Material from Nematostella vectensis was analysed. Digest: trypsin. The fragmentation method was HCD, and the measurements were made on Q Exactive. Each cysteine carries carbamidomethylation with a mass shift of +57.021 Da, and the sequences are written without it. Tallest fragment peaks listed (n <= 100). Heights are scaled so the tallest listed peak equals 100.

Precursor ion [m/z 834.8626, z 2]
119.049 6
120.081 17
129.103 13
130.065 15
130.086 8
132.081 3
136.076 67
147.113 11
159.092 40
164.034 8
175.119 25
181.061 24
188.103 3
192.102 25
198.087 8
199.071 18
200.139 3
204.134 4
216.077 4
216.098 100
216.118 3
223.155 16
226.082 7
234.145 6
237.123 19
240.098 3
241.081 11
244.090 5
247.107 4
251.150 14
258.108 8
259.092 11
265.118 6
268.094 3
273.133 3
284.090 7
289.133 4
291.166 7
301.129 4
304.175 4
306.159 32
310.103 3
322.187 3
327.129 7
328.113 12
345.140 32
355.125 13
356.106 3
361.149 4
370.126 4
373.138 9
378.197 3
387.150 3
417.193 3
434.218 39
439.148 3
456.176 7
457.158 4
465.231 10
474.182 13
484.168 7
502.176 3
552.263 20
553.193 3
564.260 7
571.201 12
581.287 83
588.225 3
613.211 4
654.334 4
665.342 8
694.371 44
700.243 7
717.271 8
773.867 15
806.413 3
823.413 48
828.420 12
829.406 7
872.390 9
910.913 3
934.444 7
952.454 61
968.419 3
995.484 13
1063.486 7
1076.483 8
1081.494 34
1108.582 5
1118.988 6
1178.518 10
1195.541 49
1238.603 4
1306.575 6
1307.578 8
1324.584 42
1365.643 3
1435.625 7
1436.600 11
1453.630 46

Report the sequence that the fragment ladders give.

The precursor, m/z 834.8626 with charge state 2+, has neutral mass 1667.711 Da.

y ladder (C-terminus first), start = water + proton (19.018):
y1 175.119: +156.101 = R
y2 306.159: +131.040 = M
y3 434.218: +128.059 = Q
y4 581.287: +147.069 = F
y5 694.371: +113.084 = L/I
y6 823.413: +129.042 = E
y7 952.454: +129.041 = E
y8 1081.494: +129.040 = E
y9 1195.541: +114.047 = N
y10 1324.584: +129.043 = E
y11 1453.630: +129.046 = E
What remains between the final y ion and the whole peptide (MH+)? 215.09 = a gap that may be N + T, or Q + S (this step gives no order)

The b-ion series, read from the N-terminus, with a start of 1.007 (one proton):
b2 216.098: +215.091 = a gap that may be N + T, or Q + S (this step gives no order)
b3 345.140: +129.042 = E
b4 474.182: +129.042 = E
b5 588.225: +114.043 = N
b6 717.271: +129.046 = E

The steps fix [gap 215.091]EENEEELFQMR, where a mass stands for residues that they leave open. Mass does not tell L from I, so L stands for either.

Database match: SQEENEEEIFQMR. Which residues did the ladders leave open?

SQ weighs 215.091, for the gap of 215.091.
Peptide mass: 1667.710 Da (calculated).

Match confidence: 99%
Peaks accounted for: 175.119 = y1; 306.159 = y2; 434.218 = y3; 581.287 = y4; 694.371 = y5; 823.413 = y6; 952.454 = y7; 1081.494 = y8; 1195.541 = y9; 1324.584 = y10; 1453.630 = y11; 216.098 = b2; 345.140 = b3; 474.182 = b4; 588.225 = b5; 717.271 = b6; 289.133 = y2-NH3; 417.193 = y3-NH3; 564.260 = y4-NH3; 934.444 = y7-H2O; 1063.486 = y8-H2O; 1178.518 = y9-NH3; 1306.575 = y10-H2O; 1435.625 = y11-H2O; 1436.600 = y11-NH3; 198.087 = b2-H2O; 199.071 = b2-NH3; 327.129 = b3-H2O; 328.113 = b3-NH3; 456.176 = b4-H2O; 457.158 = b4-NH3; 571.201 = b5-NH3; 700.243 = b6-NH3; 188.103 = a2; 240.098 = int. QE-H2O; 241.081 = int. EE-H2O; 258.108 = int. QE; 259.092 = int. EE; 355.125 = int. EEN-H2O; 373.138 = int. EEN; 387.150 = int. QEE; 502.176 = int. EENE; 120.081 = imm F; 1307.578 = y10-H2O+i